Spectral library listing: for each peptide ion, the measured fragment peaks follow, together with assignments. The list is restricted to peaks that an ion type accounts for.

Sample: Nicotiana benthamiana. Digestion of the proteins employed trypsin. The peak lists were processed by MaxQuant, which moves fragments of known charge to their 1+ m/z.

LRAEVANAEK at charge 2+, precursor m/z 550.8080
102.0554 <9.0> <Imm-E>
112.0873 <1.9> <Imm-R-NH3>
129.1024 <22.9> <y1-H2O>
130.0864 <16.3> <y1-NH3>
147.1128 <26.8> <y1>
158.0923 <1.2> <AN-CO internal>
173.0921 <1.0> <AE-CO internal>
186.0874 <2.9> <AN internal>
201.0868 <2.2> <AE internal>
253.1658 <3.4> <b2-NH3>
258.1447 <8.9> <y2-H2O>
270.1923 <2.2> <b2>
276.1553 <6.3> <y2>
347.1924 <4.9> <y3>
413.2320 <1.5> <b8²⁺>
461.2351 <1.7> <y4>
470.2727 <2.5> <b4>
532.2733 <1.9> <y5>
541.8008 <1.9> <prec-H2O²⁺>
569.3407 <5.3> <b5>
612.3830 <1.1> <a6>
631.3416 <1.7> <y6>
640.3779 <10.0> <b6>
726.4268 <1.2> <a7>
754.4211 <20.0> <b7>
797.4629 <11.7> <a8>
825.4579 <16.9> <b8>
831.4204 <4.1> <y8>
926.5054 <9.5> <a9>
937.4728 <1.2> <b9-NH3>
954.5004 <28.4> <b9>
1100.6060 <100.0> <prec>
Posterior probability: 0.99

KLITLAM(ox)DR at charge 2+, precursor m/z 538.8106
101.1078 <12.8> <a1>
112.0873 <3.9> <Imm-R-NH3>
158.0925 <4.3> <y1-NH3>
175.1190 <32.1> <y1>
214.1911 <3.3> <a2>
224.1757 <11.9> <b2-H2O>
225.1597 <9.9> <b2-NH3>
242.1863 <20.5> <b2>
290.1456 <3.9> <y2>
327.2754 <6.0> <a3>
337.2596 <15.7> <b3-H2O>
355.2702 <18.8> <b3>
437.1817 <3.7> <y3>
438.3076 <3.8> <b4-H2O>
444.2216 <10.2> <y4-CH4SO>
456.3179 <5.1> <b4>
508.2185 <24.2> <y4>
529.8047 <6.0> <prec-H2O²⁺>
557.3047 <6.6> <y5-CH4SO>
569.4017 <4.5> <b5>
621.3027 <25.2> <y5>
658.3522 <38.0> <y6-CH4SO>
722.3504 <77.9> <y6>
771.4360 <55.4> <y7-CH4SO>
835.4342 <100.0> <y7>
884.5205 <35.7> <y8-CH4SO>
948.5183 <42.7> <y8>
1076.6132 <71.7> <prec>
Posterior probability: 0.99